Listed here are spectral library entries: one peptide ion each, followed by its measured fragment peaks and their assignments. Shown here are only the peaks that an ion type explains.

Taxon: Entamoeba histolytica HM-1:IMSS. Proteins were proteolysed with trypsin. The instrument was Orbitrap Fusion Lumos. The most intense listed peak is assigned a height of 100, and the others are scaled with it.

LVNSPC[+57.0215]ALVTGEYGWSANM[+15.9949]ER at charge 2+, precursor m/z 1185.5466
175.119 13 y1
185.165 22 a2
213.160 25 b2
327.203 20 b3
329.127 39 internal-PC[+57.0215]A
416.159 8 internal-SPC[+57.0215]A
442.212 37 internal-PC[+57.0215]AL
541.280 23 internal-PC[+57.0215]ALV
565.238 11 y4
636.276 8 y5
659.309 9 y6-CH4SO
723.307 28 y6
725.327 20 b7-NH3
742.352 17 b7
838.416 13 b8-NH3
855.438 10 b8
902.409 14 y8-CH4SO
909.389 10 y7
966.410 25 y8
1065.478 14 y9-CH4SO
1066.477 14 y9-CH4SO+i
1129.470 19 y9
1130.475 23 y9+i
1251.536 22 y11-CH4SO
1252.540 32 y11-CH4SO+i
1258.513 9 y10
1315.535 41 y11
1316.539 49 y11+i
1352.585 47 y12-CH4SO
1353.588 60 y12-CH4SO+i
1416.583 71 y12
1417.586 100 y12+i
1451.656 27 y13-CH4SO
1452.659 41 y13-CH4SO+i
1515.651 36 y13
1564.738 13 y14-CH4SO
1628.742 17 y14
1629.740 29 y14+i
1635.772 7 y15-CH4SO
1892.862 8 y17-CH4SO
1956.845 8 y17
Assignment confidence: 0.99

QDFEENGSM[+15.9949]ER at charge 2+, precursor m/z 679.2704
175.119 37 y1
216.098 28 a2
226.082 65 b2-H2O
227.067 27 b2-NH3
241.082 13 internal-EE-H2O
244.093 88 b2
249.123 19 internal-FE-CO
259.092 14 internal-EE
277.118 57 internal-FE
304.161 18 y2
373.152 18 b3-H2O
374.134 36 b3-NH3
391.161 34 b3
406.161 7 internal-FEE
451.197 10 y3
475.185 9 y8-H2O^2
502.193 24 b4-H2O
503.175 17 b4-NH3
520.207 8 b4
531.252 40 y5-CH4SO
538.229 21 y4
595.250 78 y5
631.235 11 b5-H2O
645.294 80 y6-CH4SO
670.264 80 precursor-H2O^2
692.269 15 y6-NH3
709.292 100 y6
774.336 84 y7-CH4SO
821.311 18 y7-NH3
838.334 90 y7
903.378 64 y8-CH4SO
949.365 15 y8-H2O
950.356 16 y8-NH3
967.376 60 y8
1050.447 67 y9-CH4SO
1114.447 48 y9
1165.478 25 y10-CH4SO
1229.474 20 y10
Assignment confidence: 0.99

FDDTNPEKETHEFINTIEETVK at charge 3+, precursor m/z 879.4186
217.082 23 internal-DT
227.103 21 internal-PE
235.108 34 a2
246.181 71 y2
263.103 47 b2
347.229 26 y3
355.198 17 internal-PEK
378.129 42 b3
461.168 28 b4-H2O
476.272 20 y4
479.178 30 b4
593.221 19 b5
605.314 31 y5
648.776 23 b11-H2O^2
657.782 27 b11^2
718.394 30 y6
722.296 56 b12^2
722.803 60 b12^2+i
795.839 38 b13^2
819.446 27 y7
852.384 30 b14^2
873.411 25 precursor-H2O^3
909.394 17 b15^2
933.486 86 y8
950.931 18 b16-H2O^2
951.417 18 b16-NH3^2
959.924 18 b16^2
1014.008 22 y17-NH3^2
1022.516 100 y17^2
1046.571 45 y9
1076.453 22 b9
1079.544 17 y18^2
1177.502 29 b10
1187.572 28 y20^2
1193.647 50 y10
1322.682 32 y11
1459.759 23 y12
Assignment confidence: 0.99

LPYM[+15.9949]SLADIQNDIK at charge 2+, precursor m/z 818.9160
183.149 69 a2
211.144 100 b2
260.197 77 y2
343.161 64 internal-NDI
374.206 26 b3
408.159 46 internal-PYM[+15.9949]
489.266 33 y4
590.260 27 b5-H2O
608.276 33 b5
617.327 43 y5
730.404 42 y6
762.373 62 y13^2
786.919 28 precursor-CH4SO^2
845.434 49 y7
907.423 59 b8
916.472 92 y8
1029.558 33 y9
1116.589 79 y10
1199.629 46 y11-CH4SO
1263.622 41 y11
1362.690 47 y12-CH4SO
1377.636 24 b12
1426.690 30 y12
Assignment confidence: 0.99

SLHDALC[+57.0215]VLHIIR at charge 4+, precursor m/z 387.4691
173.128 19 a2
175.119 48 y1
185.165 16 internal-VL-CO
213.160 6 internal-VL
223.155 18 internal-LH-CO
227.108 13 b4^2
232.111 96 internal-C[+57.0215]V-CO
251.150 38 internal-LH
253.093 37 internal-HD
260.106 34 internal-C[+57.0215]V
269.677 78 y4^2
271.177 6 y2-NH3
288.203 34 y2
320.171 8 b3-H2O
324.130 15 internal-HDA
326.219 40 y5^2
338.182 14 b3
364.235 8 internal-LHI
375.753 20 y6^2
401.287 72 y3
435.200 8 b4-H2O
437.214 8 internal-LHDA
447.256 23 y7-NH3^2
449.584 15 y11^3
453.209 62 b4
455.769 54 y7^2
496.251 17 b9-H2O^2
506.236 14 b5-H2O
510.253 8 internal-C[+57.0215]VLH
521.321 6 y4-NH3
524.246 69 b5
538.346 96 y4
637.331 11 b6
651.430 100 y5
750.497 17 y6
910.527 9 y7
Assignment confidence: 0.99